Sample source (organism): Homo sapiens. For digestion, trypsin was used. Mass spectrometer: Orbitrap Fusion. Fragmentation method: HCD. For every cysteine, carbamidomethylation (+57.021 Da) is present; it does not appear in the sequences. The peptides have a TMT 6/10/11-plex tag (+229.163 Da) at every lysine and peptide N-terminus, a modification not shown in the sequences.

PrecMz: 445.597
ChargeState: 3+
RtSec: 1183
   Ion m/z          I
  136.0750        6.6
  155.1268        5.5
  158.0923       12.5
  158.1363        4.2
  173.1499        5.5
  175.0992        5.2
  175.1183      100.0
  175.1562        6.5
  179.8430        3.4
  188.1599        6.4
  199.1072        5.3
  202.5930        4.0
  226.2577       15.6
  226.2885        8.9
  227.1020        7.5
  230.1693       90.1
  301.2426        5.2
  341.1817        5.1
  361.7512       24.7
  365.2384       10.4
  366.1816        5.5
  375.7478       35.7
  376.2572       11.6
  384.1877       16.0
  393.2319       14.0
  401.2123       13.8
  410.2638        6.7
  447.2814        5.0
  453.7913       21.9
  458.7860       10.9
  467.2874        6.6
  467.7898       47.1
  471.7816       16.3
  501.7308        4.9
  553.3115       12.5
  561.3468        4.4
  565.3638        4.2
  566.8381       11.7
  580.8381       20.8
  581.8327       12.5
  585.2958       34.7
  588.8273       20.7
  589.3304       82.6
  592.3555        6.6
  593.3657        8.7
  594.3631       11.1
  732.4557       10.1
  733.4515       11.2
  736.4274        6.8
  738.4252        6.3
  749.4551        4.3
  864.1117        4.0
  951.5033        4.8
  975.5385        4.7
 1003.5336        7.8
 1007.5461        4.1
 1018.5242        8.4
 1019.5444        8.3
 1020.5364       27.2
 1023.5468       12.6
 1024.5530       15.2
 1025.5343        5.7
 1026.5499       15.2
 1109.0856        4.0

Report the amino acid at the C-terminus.
Arginine, symbol R.

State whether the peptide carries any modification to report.
No, none to report.

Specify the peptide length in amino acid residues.
Its length is 7 residues.

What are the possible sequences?
YKPSPER
Certainty: high

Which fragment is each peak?
175.12 is y1; 401.21 is y3; 585.30 is y5; 471.78 is y6++; 393.23 is b1; 375.75 is b2++; 467.79 is b4++; 580.84 is b6++; 158.09 is y1-NH3; 384.19 is y3-NH3; 458.79 is b4-H2O++; 365.24 is a1; 136.08 is imm Y; 230.17 is intact tag

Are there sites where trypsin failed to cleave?
Zero.

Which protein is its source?
Signal-induced proliferation-associated 1-like protein 3 (SIPA1L3, O60292), residues 1172 to 1178 (other genes whose proteins hold it: 1).

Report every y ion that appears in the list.
y1, y3, y5 and y6.

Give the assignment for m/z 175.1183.
It is y1 at m/z 175.1183: the last residue (R), charge 1+.